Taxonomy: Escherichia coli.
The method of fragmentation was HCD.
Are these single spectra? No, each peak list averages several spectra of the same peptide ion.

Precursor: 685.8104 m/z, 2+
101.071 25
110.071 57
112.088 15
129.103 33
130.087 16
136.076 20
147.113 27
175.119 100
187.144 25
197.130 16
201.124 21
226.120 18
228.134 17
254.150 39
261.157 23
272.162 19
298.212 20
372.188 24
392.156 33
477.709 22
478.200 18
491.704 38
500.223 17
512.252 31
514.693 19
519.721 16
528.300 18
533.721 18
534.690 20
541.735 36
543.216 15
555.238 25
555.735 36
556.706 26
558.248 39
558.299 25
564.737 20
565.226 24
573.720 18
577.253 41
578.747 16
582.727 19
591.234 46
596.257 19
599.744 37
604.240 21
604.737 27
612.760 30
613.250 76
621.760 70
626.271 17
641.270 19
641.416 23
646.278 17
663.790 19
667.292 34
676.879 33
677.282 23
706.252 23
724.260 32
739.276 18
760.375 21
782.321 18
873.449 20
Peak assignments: 147.11 y1 +K, 261.16 y2 +N, 578.75 y10 2+, 272.16 b3 +LTG, 129.10 y1-H2O, 130.09 y1-NH3, 372.19 y3-NH3, 724.26 y6-NH3, 541.74 y9-NH3 2+, 197.13 b2-H2O, 254.15 b3-H2O, 187.14 a2, 677.28 precursor-NH3 2+, 101.07 imm Q
Top candidate: LTGMVQDAQQNK + a potassium ion in place of a proton (+37.956 Da) (site open) (highly likely, 90%)
Source protein: Glycerophosphodiester phosphodiesterase, periplasmic (glpQ, P09394) | Location: 296-307